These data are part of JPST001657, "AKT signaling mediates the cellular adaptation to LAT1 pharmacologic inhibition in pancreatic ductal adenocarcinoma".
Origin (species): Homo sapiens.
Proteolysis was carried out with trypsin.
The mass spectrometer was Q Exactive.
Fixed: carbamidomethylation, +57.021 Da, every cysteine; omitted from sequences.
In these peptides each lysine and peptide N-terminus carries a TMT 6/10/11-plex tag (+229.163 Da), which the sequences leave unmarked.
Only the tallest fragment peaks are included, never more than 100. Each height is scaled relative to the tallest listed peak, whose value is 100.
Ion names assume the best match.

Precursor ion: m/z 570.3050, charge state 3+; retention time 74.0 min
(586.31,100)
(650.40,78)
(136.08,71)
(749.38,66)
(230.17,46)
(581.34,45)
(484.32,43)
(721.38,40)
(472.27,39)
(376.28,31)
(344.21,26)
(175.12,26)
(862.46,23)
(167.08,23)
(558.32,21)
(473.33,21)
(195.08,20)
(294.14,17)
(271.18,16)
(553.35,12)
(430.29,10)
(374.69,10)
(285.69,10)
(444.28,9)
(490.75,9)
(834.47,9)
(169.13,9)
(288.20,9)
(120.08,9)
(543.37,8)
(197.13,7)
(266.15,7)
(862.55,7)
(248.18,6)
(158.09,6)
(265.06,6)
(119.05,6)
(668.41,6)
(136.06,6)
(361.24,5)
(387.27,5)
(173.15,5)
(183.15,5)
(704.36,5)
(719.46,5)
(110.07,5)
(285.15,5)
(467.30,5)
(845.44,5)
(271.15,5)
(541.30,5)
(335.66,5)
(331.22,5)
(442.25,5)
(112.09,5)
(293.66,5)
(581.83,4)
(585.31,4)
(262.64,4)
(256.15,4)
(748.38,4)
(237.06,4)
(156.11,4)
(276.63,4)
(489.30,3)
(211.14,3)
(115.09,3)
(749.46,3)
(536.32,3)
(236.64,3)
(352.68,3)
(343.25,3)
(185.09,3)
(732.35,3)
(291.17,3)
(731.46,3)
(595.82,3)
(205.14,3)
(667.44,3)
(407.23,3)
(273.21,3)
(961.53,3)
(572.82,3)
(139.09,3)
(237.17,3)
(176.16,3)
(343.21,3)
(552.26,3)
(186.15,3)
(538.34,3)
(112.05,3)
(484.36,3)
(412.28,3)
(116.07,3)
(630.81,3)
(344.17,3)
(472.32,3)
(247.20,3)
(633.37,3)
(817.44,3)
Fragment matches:
- 175.12: y1 +R
- 288.20: y2 +L
- 387.27: y3 +V
- 484.32: y4 +P
- 748.38: y6 +PS[Phospho]
- 374.69: y6++
- 344.21: b1 +N
- 472.27: b2 +Q
- 586.31: b3 +N
- 749.38: b4 +Y
- 862.46: b5 +L
- 961.53: b6 +V
- 158.09: y1-NH3
- 271.18: y2-NH3
- 467.30: y4-NH3
- 553.35: y5-H3PO4
- 650.40: y6-H3PO4
- 749.46: y7-H3PO4
- 862.55: y8-H3PO4
- 732.35: b4-NH3
- 845.44: b5-NH3
- 444.28: a2
- 558.32: a3
- 721.38: a4
- 834.47: a5
- 169.13: internal VP-CO
- 197.13: internal VP
- 237.06: internal PS[Phospho]-CO
- 265.06: internal PS[Phospho]
- 112.09: Imm-R-NH3
- 136.08: Imm-Y
- 230.17: intact tag
Assignment: NQNYLVPS[Phospho]PVLR
Probability correct: 99%
Modified residues: phosphorylation on S8
Calculated monoisotopic mass: 1707.8912 Da
Mass error: +1.1 ppm
Species: Homo sapiens
Precursor neutral mass: 1707.893 Da